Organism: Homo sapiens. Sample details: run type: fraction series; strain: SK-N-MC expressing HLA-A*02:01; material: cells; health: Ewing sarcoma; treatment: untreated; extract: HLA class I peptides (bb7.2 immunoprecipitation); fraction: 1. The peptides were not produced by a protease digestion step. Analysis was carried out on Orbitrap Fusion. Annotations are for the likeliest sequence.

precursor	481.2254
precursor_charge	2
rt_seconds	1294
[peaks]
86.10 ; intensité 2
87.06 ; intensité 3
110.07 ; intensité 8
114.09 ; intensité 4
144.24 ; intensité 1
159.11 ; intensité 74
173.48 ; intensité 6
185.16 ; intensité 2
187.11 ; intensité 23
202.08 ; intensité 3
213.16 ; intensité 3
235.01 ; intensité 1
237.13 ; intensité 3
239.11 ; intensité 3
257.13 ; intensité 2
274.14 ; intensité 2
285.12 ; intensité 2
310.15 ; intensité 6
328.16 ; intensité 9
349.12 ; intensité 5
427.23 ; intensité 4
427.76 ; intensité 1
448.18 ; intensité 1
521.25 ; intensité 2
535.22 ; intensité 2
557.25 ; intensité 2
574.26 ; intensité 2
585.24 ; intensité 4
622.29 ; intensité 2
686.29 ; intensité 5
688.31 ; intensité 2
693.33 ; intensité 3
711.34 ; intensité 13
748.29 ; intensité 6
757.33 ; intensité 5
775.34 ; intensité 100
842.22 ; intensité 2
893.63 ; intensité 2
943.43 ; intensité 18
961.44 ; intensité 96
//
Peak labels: y7 775.34; p 961.44; a2 159.11; b2 187.11; y7-CH4SO 711.34; y3 328.16; imm(H) 110.07; y3-H2O 310.15; y7-H2O 757.33; int. SNM(ox) 349.12; y4 427.23; int. SN 202.08; imm(N) 87.06; int. HT 239.11; int. VH 237.13; y5 574.26; b3 274.14; b5 535.22; y6 688.31; int. VSNM(ox) 448.18
Best hit: SVSNM(ox)VHTA (confident)
Modifications: oxidation on M5 | Elemental formula: C38H64N12O15S | Precursor error: +2.9 ppm | Matched intensity: 84% | Protein match: Rab3 GTPase-activating protein catalytic subunit (RAB3GAP1, Q15042) | Species: Homo sapiens | Observed mass: 960.436 Da